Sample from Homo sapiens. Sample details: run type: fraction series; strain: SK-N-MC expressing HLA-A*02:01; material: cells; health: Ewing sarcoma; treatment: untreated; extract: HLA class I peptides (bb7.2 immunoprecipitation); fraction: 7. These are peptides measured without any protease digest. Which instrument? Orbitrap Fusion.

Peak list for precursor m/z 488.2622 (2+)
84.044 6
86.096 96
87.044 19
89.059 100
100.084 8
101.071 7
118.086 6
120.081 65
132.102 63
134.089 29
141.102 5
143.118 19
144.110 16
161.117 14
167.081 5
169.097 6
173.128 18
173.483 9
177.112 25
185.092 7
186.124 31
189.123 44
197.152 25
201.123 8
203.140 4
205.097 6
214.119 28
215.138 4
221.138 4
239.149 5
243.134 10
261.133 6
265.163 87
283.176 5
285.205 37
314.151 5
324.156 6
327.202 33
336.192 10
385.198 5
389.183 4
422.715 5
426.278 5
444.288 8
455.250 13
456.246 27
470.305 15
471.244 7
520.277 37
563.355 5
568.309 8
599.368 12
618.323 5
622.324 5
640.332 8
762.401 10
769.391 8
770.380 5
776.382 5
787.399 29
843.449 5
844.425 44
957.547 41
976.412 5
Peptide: NVIEPSFGL
P(correct): 99%
Other possibilities: none
PTMs: none; Formula: C45H70N10O14; Mass error: +2.6 ppm; Matched intensity: 49%; Backbone bonds with an ion: 6 of 8; Neutral mass: 974.510 Da; Order not fixed by the main ion series: N1-V2, P5-S6
Interpreted peaks: 84.044 Imm-E-H2O, 86.096 Imm-L/I, 120.081 Imm-F, 132.102 y1, 167.081 internal PS-H2O, 185.092 internal PS, 186.124 a2, 189.123 y2, 205.097 internal FG, 214.119 b2, 215.138 internal IE-CO, 243.134 internal IE, 327.202 b3, 336.192 y3, 389.183 internal PSFG, 456.246 b4, 520.277 y5, 622.324 b6-H2O, 640.332 b6, 762.401 y7, 769.391 b7-H2O, 770.380 b7-NH3, 787.399 b7, 844.425 b8